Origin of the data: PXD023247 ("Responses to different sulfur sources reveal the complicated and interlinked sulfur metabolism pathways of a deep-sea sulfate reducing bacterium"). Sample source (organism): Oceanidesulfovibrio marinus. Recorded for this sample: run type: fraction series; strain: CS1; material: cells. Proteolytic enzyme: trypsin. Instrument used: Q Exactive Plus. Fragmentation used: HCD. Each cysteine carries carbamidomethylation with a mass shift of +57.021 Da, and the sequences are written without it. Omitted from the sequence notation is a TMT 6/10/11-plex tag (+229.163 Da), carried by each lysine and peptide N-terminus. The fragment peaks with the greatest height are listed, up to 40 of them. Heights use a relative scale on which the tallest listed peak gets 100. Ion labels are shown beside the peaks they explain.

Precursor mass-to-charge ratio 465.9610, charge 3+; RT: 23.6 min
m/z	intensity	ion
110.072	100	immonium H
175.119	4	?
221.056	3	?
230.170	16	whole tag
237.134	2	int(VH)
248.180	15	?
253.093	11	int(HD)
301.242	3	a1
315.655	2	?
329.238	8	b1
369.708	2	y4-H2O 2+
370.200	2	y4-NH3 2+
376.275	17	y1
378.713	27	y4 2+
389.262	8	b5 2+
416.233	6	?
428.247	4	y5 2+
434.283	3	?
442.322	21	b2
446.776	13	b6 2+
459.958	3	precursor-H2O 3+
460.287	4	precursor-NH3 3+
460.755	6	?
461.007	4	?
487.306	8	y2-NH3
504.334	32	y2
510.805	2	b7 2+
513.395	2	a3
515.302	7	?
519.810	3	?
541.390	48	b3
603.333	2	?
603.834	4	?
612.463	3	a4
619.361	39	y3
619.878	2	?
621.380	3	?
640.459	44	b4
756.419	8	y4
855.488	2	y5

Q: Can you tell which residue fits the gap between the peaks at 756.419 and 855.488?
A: Between the peaks lies a gap of 99.069, matching valine (V), for which the residue mass is 99.068.

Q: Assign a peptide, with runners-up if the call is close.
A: VLVVHDQK
Match probability: 99%

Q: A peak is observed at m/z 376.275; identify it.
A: The signal at m/z 376.275 corresponds to y1, namely the last residue (K), charge 1+.

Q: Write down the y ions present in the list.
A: y1, y2, y3, y4 and y5.